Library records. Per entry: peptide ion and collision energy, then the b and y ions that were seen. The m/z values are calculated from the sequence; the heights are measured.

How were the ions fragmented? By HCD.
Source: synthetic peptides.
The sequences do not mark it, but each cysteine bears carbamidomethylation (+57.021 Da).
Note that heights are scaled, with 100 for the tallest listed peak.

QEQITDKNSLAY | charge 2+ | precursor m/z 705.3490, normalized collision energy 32
182.081 <100> (y_1)
253.118 <43> (y_2)
258.108 <35> (b_2)
386.167 <38> (b_3)
641.320 <13> (y_11^2+)
695.372 <13> (y_6)
911.447 <21> (y_8)
1024.531 <11> (y_9)

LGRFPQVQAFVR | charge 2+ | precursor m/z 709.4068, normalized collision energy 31
171.113 <9> (b_2)
175.119 <82> (y_1)
274.187 <6> (y_2)
327.214 <65> (b_3)
350.200 <3> (b_6^2+)
399.735 <3> (b_7^2+)
421.256 <5> (y_3)
463.764 <17> (b_8^2+)
472.769 <27> (y_8^2+)
474.282 <21> (b_4)
492.293 <9> (y_4)
499.283 <35> (b_9^2+)
546.303 <13> (y_9^2+)
572.817 <10> (b_10^2+)
620.352 <17> (y_5)
622.351 <9> (b_11^2+)
624.354 <10> (y_10^2+)
652.865 <4> (y_11^2+)
699.394 <9> (b_6)
719.420 <17> (y_6)
798.462 <12> (b_7)
847.478 <9> (y_7)
926.521 <14> (b_8)
944.531 <100> (y_8)
997.558 <38> (b_9)
1091.600 <55> (y_9)
1144.626 <17> (b_10)
1243.695 <27> (b_11)

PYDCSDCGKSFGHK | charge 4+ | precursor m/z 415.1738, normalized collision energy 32
147.113 <55> (y_1)
261.123 <30> (b_2)
284.172 <19> (y_2)
288.150 <8> (y_5^2+)
307.485 <10> (y_8^3+)
341.193 <31> (y_3)
352.198 <8> (y_6^2+)
376.150 <76> (b_3)
380.709 <36> (y_7^2+)
460.724 <100> (y_8^2+)
488.262 <22> (y_4)
518.237 <44> (y_9^2+)
536.181 <31> (b_4)
561.753 <26> (y_10^2+)
575.294 <66> (y_5)
760.410 <18> (y_7)

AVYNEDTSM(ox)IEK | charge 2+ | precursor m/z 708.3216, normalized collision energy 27
147.113 <16> (y_1)
171.113 <58> (b_2)
276.155 <19> (y_2)
334.176 <21> (b_3)
389.239 <14> (y_3)
448.219 <9> (b_4)
484.716 <1> (y_8^2+)
536.275 <11> (y_4)
541.737 <11> (y_9^2+)
577.262 <13> (b_5)
623.269 <86> (y_10^2+)
672.803 <5> (y_11^2+)
692.289 <3> (b_6)
724.355 <44> (y_6)
793.336 <2> (b_7)
839.382 <84> (y_7)
880.368 <1> (b_8)
968.424 <85> (y_8)
1027.404 <2> (b_9)
1082.467 <100> (y_9)
1140.488 <2> (b_10)
1245.530 <87> (y_10)
1269.530 <2> (b_11)
1344.599 <1> (y_11)

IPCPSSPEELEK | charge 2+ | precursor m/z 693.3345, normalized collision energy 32
147.113 <10> (y_1)
211.144 <13> (b_2)
276.155 <7> (y_2)
371.175 <23> (b_3)
372.692 <1> (y_6^2+)
389.239 <6> (y_3)
468.228 <1> (b_4)
508.251 <10> (y_9^2+)
518.282 <5> (y_4)
555.260 <1> (b_5)
588.266 <24> (y_10^2+)
636.792 <38> (y_11^2+)
642.292 <2> (b_6)
647.325 <1> (y_5)
744.377 <21> (y_6)
831.409 <9> (y_7)
868.387 <3> (b_8)
918.441 <10> (y_8)
1015.494 <100> (y_9)
1110.514 <2> (b_10)
1175.525 <20> (y_10)
1239.556 <2> (b_11)
1272.578 <4> (y_11)

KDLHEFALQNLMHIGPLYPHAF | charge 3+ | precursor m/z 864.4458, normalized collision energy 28
166.086 <45> (y_1)
244.129 <13> (b_2)
357.213 <18> (b_3)
374.182 <35> (y_3)
471.235 <100> (y_4)
494.272 <20> (b_4)
576.303 <22> (y_10^2+)
598.807 <31> (b_10^2+)
623.315 <23> (b_5)
634.298 <18> (y_5)
641.824 <11> (y_11^2+)
655.349 <28> (b_11^2+)
720.869 <15> (b_12^2+)
770.383 <13> (b_6)
789.398 <72> (b_13^2+)
819.417 <11> (y_14^2+)
841.420 <12> (b_7)
844.435 <21> (y_7)
845.940 <67> (b_14^2+)
874.451 <48> (b_15^2+)
901.457 <63> (y_8)
911.477 <9> (y_16^2+)
954.504 <12> (b_8)
979.519 <60> (b_17^2+)
985.011 <14> (y_17^2+)
1014.541 <21> (y_9)
1049.533 <11> (y_18^2+)
1061.051 <87> (b_18^2+)
1109.578 <17> (b_19^2+)
1118.062 <15> (y_19^2+)
1151.600 <14> (y_10)
1440.730 <9> (b_12)

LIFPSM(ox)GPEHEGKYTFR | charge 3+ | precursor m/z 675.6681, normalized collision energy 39
175.119 <100> (y_1)
227.175 <84> (b_2)
322.187 <12> (y_2)
423.235 <23> (y_3)
519.262 <30> (y_8^2+)
586.298 <34> (y_4)
632.309 <36> (y_10^2+)
660.820 <60> (y_11^2+)
714.393 <13> (y_5)
734.338 <12> (y_12^2+)
771.415 <91> (y_6)
777.854 <19> (y_13^2+)
826.380 <14> (y_14^2+)
900.457 <66> (y_7)
1037.516 <50> (y_8)
1166.559 <9> (y_9)
1263.612 <20> (y_10)
1320.633 <21> (y_11)

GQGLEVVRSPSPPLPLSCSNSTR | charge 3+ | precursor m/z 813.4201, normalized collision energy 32
175.119 <11> (y_1)
186.087 <20> (b_2)
243.109 <25> (b_3)
276.167 <2> (y_2)
356.193 <2> (b_4)
363.199 <2> (y_3)
485.235 <1> (b_5)
511.240 <38> (y_9^2+)
564.274 <8> (y_5)
567.782 <1> (y_10^2+)
584.304 <2> (b_6)
604.325 <6> (b_12^2+)
616.309 <3> (y_11^2+)
652.852 <10> (b_13^2+)
664.835 <63> (y_12^2+)
683.372 <1> (b_7)
709.394 <5> (b_14^2+)
724.304 <12> (y_6)
800.393 <3> (y_15^2+)
811.336 <36> (y_7)
839.473 <3> (b_8)
878.444 <10> (y_16^2+)
924.420 <13> (y_8)
926.505 <6> (b_9)
927.978 <21> (y_17^2+)
977.512 <25> (y_18^2+)
981.509 <1> (b_19^2+)
1021.473 <100> (y_9)
1042.034 <37> (y_19^2+)
1098.576 <7> (y_20^2+)
1110.590 <32> (b_11)
1127.086 <31> (y_21^2+)
1134.557 <9> (y_10)
1231.610 <22> (y_11)
1328.663 <4> (y_12)
1415.695 <2> (y_13)
1417.780 <11> (b_14)
1512.748 <2> (y_14)
1599.780 <2> (y_15)

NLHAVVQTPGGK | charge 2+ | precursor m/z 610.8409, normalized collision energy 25
147.113 <2> (y_1)
204.134 <1> (y_2)
228.134 <4> (b_2)
261.156 <1> (y_3)
358.208 <19> (y_4)
365.193 <25> (b_3)
436.230 <17> (b_4)
459.256 <6> (y_5)
497.277 <100> (y_10^2+)
535.299 <13> (b_5)
553.819 <8> (y_11^2+)
587.315 <7> (y_6)
634.367 <6> (b_6)
686.383 <18> (y_7)
762.426 <4> (b_7)
785.452 <21> (y_8)
856.489 <34> (y_9)
863.473 <7> (b_8)
993.548 <11> (y_10)
1074.569 <1> (b_11)

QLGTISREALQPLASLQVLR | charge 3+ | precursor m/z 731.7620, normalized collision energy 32
175.119 <9> (y_1)
242.150 <20> (b_2)
288.203 <4> (y_2)
299.171 <3> (b_3)
314.711 <1> (y_5^2+)
387.271 <4> (y_3)
400.219 <4> (b_4)
443.243 <1> (b_8^2+)
478.762 <6> (b_9^2+)
498.814 <40> (y_9^2+)
513.303 <1> (b_5)
515.330 <10> (y_4)
535.304 <6> (b_10^2+)
599.333 <8> (b_11^2+)
600.335 <2> (b_6)
628.414 <9> (y_5)
647.859 <2> (b_12^2+)
715.446 <30> (y_6)
756.436 <1> (b_7)
786.483 <50> (y_7)
797.475 <1> (y_14^2+)
840.991 <10> (y_15^2+)
885.479 <2> (b_8)
897.533 <10> (y_16^2+)
899.567 <13> (y_8)
948.057 <7> (y_17^2+)
956.516 <14> (b_9)
976.568 <64> (y_18^2+)
996.620 <100> (y_9)
1033.110 <6> (y_19^2+)
1069.600 <15> (b_10)
1124.679 <5> (y_10)
1197.659 <19> (b_11)
1237.763 <1> (y_11)

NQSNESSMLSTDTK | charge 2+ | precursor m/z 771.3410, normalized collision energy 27
243.109 <68> (b_2)
551.267 <50> (y_5)
573.226 <19> (b_5)
882.424 <26> (y_8)
969.456 <36> (y_9)
1098.498 <41> (y_10)
1212.541 <37> (y_11)
1299.573 <100> (y_12)

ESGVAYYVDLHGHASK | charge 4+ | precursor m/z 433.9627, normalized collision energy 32
147.113 <40> (y_1)
217.082 <7> (b_2)
234.145 <36> (y_2)
274.103 <14> (b_3)
305.182 <32> (y_3)
318.664 <85> (y_6^2+)
373.172 <73> (b_4)
375.206 <57> (y_7^2+)
432.720 <100> (y_8^2+)
442.241 <25> (y_4)
444.209 <30> (b_5)
482.254 <99> (y_9^2+)
499.262 <94> (y_5)
563.786 <70> (y_10^2+)
607.272 <9> (b_6)
636.321 <73> (y_6)
645.317 <7> (y_11^2+)
730.370 <8> (y_13^2+)
749.405 <31> (y_7)
864.432 <71> (y_8)
963.501 <21> (y_9)
1126.564 <7> (y_10)